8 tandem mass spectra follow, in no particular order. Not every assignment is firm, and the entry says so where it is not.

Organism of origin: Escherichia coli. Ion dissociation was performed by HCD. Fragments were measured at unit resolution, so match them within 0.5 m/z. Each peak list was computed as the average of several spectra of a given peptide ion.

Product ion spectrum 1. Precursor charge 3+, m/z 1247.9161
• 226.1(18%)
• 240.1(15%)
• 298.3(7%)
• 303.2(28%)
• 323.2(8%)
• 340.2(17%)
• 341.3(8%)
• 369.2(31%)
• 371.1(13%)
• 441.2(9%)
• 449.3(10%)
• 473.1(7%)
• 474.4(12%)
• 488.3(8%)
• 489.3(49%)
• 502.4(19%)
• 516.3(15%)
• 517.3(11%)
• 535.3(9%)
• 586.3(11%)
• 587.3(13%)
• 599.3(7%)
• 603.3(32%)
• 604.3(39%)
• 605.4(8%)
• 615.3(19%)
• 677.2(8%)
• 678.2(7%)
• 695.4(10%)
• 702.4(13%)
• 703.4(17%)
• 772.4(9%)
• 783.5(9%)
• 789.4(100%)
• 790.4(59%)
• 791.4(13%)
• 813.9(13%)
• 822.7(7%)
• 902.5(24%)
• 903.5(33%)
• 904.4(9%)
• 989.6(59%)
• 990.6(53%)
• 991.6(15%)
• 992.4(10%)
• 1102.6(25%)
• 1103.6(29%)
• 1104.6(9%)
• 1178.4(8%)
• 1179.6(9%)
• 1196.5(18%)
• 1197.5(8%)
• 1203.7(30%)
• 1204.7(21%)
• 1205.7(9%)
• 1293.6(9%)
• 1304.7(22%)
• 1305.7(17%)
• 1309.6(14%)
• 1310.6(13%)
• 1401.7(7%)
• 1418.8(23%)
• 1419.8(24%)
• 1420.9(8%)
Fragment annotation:
303.2  y2 +QR
489.3  y4 +GE
604.3  y5 +N(deam)
703.4  y6 +V
790.4  y7 +S
903.5  y8 +L
990.6  y9 +S
1103.6  y10 +L
1204.7  y11 +T
1305.7  y12 +T
1419.8  y13 +N
535.3  b5
695.4  b6 +C(cam)
1196.5  b11
1309.6  b12 +I
586.3  y5-H2O
587.3  y5-NH3
772.4  y7-H2O
1401.7  y13-H2O
677.2  b6-H2O
1178.4  b11-H2O
1179.6  b11-NH3
605.4  y5 isotope
791.4  y7 isotope
904.4  y8 isotope
991.6  y9 isotope
1104.6  y10 isotope
1197.5  b11 isotope
1205.7  y11 isotope
1310.6  b12 isotope
1420.9  y13 isotope
Top candidate: AFDNSC(cam)PLSGFIPAAEFTGDPQNTTLSLSVN(deam)GEQR, very likely; AFDNSC(cam)PLSGFIPAAEFTGDPQN(deam)TTLSLSVNGEQR, long shot
The site of the modification is ambiguous.
Modified residues: carbamidomethylation on C6 and deamidation on N31; Formula: C161H245N43O58S; Calculated mass: 3740.7264 Da

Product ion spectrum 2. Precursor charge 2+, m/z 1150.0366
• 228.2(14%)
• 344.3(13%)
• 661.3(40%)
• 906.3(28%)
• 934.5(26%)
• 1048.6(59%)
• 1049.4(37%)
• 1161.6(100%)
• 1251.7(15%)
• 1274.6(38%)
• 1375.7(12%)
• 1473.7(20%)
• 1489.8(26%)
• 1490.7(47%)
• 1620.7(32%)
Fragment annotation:
934.5  y10
1048.6  y11 +N
1161.6  y12 +I
1274.6  y13 +I
1375.7  y14 +T
1489.8  y15 +N
1620.7  y16 +M
1251.7  b10
228.2  y2-H2O
661.3  b5-H2O
906.3  b7-H2O
1049.4  y11 isotope
Top candidate: DWYTLMNTIINGSASEADAAR, very likely
Modified residues: none; Formula: C98H151N27O35S; Calculated mass: 2298.0587 Da

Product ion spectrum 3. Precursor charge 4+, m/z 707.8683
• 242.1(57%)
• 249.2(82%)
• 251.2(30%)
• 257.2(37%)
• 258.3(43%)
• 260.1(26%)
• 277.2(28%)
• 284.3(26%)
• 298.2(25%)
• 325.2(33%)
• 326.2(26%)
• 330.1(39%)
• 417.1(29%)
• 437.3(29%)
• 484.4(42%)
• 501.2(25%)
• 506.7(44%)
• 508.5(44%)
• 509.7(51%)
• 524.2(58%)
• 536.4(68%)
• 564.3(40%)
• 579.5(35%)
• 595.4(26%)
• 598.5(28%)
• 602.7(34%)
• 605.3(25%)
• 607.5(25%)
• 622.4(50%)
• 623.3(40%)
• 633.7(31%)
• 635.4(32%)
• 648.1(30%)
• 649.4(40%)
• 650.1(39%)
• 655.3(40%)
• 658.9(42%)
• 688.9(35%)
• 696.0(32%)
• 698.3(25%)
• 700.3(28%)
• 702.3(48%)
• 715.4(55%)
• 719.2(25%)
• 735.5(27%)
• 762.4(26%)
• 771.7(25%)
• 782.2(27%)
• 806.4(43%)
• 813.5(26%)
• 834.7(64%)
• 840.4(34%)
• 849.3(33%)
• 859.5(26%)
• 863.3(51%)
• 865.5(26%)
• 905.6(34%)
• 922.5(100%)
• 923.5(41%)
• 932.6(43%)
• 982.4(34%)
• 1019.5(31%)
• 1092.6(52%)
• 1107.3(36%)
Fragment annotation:
437.3  y3 +YVR
524.2  y4 +S
865.5  y7 +MIP
922.5  y8 +G
1092.6  y10 +GI
813.5  y15++
905.6  y17++ +LA
284.3  b3 +LVA
649.4  b6 +DHL
325.2  b6++
762.4  b7 +I
417.1  b8++ +A
1019.5  b10 +AN(deam)
982.4  b20++
849.3  y16++ or y24+++
923.5  y8 isotope
Top candidate: LVADHLIAAN(deam)LAGHDSHGIGMIPSYVR, near certain
Modified residues: deamidation on N10; Formula: C125H198N36O37S; Calculated mass: 2827.4439 Da

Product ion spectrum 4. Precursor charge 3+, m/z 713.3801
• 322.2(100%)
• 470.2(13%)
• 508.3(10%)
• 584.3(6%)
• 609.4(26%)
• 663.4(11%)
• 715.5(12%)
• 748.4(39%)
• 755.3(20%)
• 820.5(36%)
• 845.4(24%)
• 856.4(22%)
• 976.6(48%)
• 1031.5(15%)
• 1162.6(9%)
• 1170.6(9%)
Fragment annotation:
322.2  y2 +FR
508.3  y4 +AN(deam)
609.4  y5 +T
1162.6  y10
976.6  b10
1031.5  y9-H2O
845.4  b9-H2O
748.4  a8
Top candidate: GL(+6)MAKPDGSIIETPITAN(deam)FR, toss-up

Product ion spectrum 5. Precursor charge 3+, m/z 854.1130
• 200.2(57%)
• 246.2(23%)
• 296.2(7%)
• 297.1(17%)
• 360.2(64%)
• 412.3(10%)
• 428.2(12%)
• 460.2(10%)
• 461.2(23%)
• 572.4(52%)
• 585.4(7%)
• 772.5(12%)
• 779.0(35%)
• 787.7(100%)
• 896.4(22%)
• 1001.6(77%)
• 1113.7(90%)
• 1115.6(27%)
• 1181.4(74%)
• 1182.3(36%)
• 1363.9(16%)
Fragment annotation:
246.2  y2 +AR
572.4  y5 +NLV
787.7  y14++
1181.4  y21++
200.2  b2 +AQ
360.2  b3 +C(cam)
Top candidate: AQC(cam)AINIESPNDKL(+6)NSNLNLVAR, toss-up

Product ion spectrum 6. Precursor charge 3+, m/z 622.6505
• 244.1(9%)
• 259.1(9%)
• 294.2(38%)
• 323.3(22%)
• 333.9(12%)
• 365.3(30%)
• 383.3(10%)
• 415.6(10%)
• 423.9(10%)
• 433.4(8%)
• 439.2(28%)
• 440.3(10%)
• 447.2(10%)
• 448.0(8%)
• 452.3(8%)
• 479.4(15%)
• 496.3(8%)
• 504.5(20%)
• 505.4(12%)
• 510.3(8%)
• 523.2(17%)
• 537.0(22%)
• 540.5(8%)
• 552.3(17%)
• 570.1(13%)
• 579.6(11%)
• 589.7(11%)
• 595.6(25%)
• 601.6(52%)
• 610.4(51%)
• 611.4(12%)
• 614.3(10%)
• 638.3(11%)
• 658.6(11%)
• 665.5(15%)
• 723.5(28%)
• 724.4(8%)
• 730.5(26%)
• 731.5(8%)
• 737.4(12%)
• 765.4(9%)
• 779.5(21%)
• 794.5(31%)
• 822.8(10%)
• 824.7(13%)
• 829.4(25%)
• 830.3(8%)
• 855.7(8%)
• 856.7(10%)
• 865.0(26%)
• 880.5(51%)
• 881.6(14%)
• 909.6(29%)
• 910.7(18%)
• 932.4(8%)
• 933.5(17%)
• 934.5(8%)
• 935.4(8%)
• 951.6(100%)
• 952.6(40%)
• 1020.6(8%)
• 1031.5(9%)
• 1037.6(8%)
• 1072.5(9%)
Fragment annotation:
323.3  y3 +GL(+6)K
452.3  y4 +E
523.2  y5 +A
610.4  y6 +S
723.5  y7 +L
794.5  y8 +A
909.6  y9 +D
1037.6  y10 +Q
824.7  y15++
730.5  b6
829.4  b7 +V
479.4  b8++ +Q
1072.5  b9 +D
537.0  b9++
1020.6  y10-NH3
611.4  y6 isotope
724.4  y7 isotope
731.5  b6 isotope
830.3  b7 isotope
910.7  y9 isotope
Top candidate: M(ox)AERPEVQDALSAEGL(+6)K, near certain
Modified residues: oxidation on M1 and a heavy SILAC label on L16; Formula: C71[13C]6H130N22O29S; Calculated mass: 1864.9296 Da

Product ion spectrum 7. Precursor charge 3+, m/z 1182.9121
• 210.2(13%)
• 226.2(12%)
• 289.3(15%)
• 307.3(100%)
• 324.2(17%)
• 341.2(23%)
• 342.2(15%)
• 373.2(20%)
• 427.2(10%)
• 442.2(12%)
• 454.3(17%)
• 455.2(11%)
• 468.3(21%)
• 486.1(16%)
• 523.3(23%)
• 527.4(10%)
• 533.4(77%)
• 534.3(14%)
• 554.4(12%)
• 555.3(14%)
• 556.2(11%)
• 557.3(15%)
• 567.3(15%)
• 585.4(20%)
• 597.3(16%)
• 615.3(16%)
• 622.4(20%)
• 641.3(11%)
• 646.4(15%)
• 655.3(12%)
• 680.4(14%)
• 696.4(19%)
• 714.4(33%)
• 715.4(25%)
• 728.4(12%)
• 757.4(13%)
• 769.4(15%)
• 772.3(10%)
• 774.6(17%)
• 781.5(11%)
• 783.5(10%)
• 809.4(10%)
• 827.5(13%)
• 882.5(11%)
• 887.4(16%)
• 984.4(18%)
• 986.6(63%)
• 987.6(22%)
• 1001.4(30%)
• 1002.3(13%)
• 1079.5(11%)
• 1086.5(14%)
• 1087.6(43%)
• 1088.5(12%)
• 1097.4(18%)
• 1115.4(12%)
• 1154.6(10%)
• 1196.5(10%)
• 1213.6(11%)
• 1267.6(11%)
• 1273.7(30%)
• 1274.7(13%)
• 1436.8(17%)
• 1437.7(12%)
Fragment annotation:
527.4  y5
646.4  y6 +L(+6)
774.6  y7 +Q
986.6  y9 +PD
1087.6  y10 +T
1273.7  y11 +W
1436.8  y12 +Y
373.2  b4
585.4  b6 +LV
714.4  b7 +E
827.5  b8 +I
757.4  y7-NH3
226.2  b3-H2O
468.3  b5-H2O
567.3  b6-H2O
696.4  b7-H2O
809.4  b8-H2O
987.6  y9 isotope
1088.5  y10 isotope
1274.7  y11 isotope
1437.7  y12 isotope
Top candidate: GSVELVEIPTNDETNDNIVAYWTPDQL(+6)PEPGK, very likely
Modified residues: a heavy SILAC label on L27; Formula: C150[13C]6H238N38O56; Calculated mass: 3545.7145 Da

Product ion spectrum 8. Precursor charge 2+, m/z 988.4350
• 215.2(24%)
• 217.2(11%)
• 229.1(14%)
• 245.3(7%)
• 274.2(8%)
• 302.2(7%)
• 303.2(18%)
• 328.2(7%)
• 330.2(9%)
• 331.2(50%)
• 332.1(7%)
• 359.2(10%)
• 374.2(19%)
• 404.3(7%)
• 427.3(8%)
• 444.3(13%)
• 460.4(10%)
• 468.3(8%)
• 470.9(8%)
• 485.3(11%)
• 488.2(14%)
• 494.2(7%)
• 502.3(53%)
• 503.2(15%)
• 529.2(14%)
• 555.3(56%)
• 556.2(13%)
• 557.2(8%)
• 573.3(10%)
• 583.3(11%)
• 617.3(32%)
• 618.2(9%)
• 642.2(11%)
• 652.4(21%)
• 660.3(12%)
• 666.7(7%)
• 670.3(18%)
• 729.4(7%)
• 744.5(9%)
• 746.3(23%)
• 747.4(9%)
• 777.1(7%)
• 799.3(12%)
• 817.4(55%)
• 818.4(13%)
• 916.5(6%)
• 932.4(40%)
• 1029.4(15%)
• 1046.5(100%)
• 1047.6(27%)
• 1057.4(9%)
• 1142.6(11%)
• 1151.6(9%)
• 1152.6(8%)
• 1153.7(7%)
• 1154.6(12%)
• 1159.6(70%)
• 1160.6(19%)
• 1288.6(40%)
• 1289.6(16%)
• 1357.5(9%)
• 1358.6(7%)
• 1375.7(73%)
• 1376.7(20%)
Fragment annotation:
303.2  y2 +QR
374.2  y3 +A
502.3  y4 +Q
617.3  y5 +D
746.3  y6 +E
932.4  y8 +DA
1046.5  y9 +N
1159.6  y10 +L
1288.6  y11 +E
1375.7  y12 +S
485.3  y4-NH3
729.4  y6-NH3
583.3  b6-H2O
670.3  b7-H2O
799.3  b8-H2O
573.3  a6
660.3  a7
817.4  y7 or b8
1142.6  y10-NH3 or b11-NH3
503.2  y4 isotope
618.2  y5 isotope
747.4  y6 isotope
1047.6  y9 isotope
1160.6  y10 isotope
1289.6  y11 isotope
1376.7  y12 isotope
Top candidate: E(pyro)IGN(deam)GFSELNDAEDQAQR, near certain
Modified residues: cyclisation to pyroglutamate on E1 and deamidation on N4; Formula: C81H122N24O34; Calculated mass: 1974.8555 Da